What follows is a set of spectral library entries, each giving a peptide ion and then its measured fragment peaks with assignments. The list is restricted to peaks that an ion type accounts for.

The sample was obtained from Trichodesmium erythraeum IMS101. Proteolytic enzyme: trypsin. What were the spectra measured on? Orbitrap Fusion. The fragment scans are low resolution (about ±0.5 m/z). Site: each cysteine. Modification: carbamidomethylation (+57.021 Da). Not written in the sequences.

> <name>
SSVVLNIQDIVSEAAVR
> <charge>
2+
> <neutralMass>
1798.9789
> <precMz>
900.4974
质荷比          相对强度         归属
175.1        44           y1+
256.1        76           b3-H2O+ or y2-H2O+
274.1        47           y2+ or b3+
345.2        24           y3+
373.2        33           b4+
416.3        25           y4+
458.3        15           a5+
468.2        15           b5-H2O+
583.2        21           b6-NH3+
632.4        38           y6+
713.3        15           b7+
731.3        39           y7+
844.5        62           y8+
845.4        28           y8+ isotope
959.5        36           y9+
960.4        28           y9+ isotope
1052.5       15           b10-NH3+
1087.5       100          y10+
1182.6       21           y11-H2O+
1200.6       85           y11+
1201.6       40           y11+ isotope
1314.6       53           y12+
1427.7       35           y13+
Confidence in the match: highly likely